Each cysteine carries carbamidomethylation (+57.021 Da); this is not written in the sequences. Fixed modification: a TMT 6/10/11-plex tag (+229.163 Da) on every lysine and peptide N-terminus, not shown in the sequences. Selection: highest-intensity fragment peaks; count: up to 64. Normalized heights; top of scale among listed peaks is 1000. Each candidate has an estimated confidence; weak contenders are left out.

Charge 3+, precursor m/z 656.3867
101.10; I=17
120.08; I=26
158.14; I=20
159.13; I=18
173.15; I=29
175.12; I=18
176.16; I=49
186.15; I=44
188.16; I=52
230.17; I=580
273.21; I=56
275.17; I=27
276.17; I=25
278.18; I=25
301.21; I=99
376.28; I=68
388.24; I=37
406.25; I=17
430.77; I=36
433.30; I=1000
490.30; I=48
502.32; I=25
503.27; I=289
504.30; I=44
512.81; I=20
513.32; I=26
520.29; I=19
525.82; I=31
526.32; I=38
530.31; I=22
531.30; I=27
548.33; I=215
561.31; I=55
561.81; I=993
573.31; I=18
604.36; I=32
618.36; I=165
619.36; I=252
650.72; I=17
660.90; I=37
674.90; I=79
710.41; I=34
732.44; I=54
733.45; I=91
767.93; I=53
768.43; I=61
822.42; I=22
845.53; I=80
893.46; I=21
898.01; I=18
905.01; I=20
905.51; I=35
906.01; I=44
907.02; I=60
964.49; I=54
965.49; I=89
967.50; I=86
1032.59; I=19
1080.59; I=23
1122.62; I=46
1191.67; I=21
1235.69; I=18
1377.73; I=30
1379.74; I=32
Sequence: ASDKFDIIADGK
Assignment confidence: high
Precursor error: +2.0 ppm
Intensity explained: 77%
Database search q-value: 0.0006
Source protein: Titin (Ttn, A2ASS6)
Protein positions: 13315-13326
Peaks accounted for: 376.28 -> y1, 433.30 -> y2, 548.33 -> y3, 619.36 -> y4, 732.44 -> y5, 845.53 -> y6, 301.21 -> b1, 388.24 -> b2, 503.27 -> b3, 430.77 -> b4++, 504.30 -> b5++, 1122.62 -> b6, 561.81 -> b6++, 618.36 -> b7++, 674.90 -> b8++, 710.41 -> b9++, 767.93 -> b10++, 530.31 -> y3-H2O, 531.30 -> y3-NH3, 273.21 -> a1, 733.45 -> KFDI internal, 120.08 -> Imm-F, 230.17 -> intact tag, 768.43 -> b10++ M+1

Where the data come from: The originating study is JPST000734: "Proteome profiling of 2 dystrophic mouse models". Organism: Mus musculus. The sample: strain: C57BL/6 background; material: tibialis anterior muscle; health: mixed: healthy and Duchenne muscular dystrophy models; time: 80 weeks of age; multiplexed genotypes: wild type, mdx, mdx52 (3 mice each); fraction: IEF fraction 34. The proteins had been digested by trypsin. Instrument and fragmentation method: Q Exactive, HCD.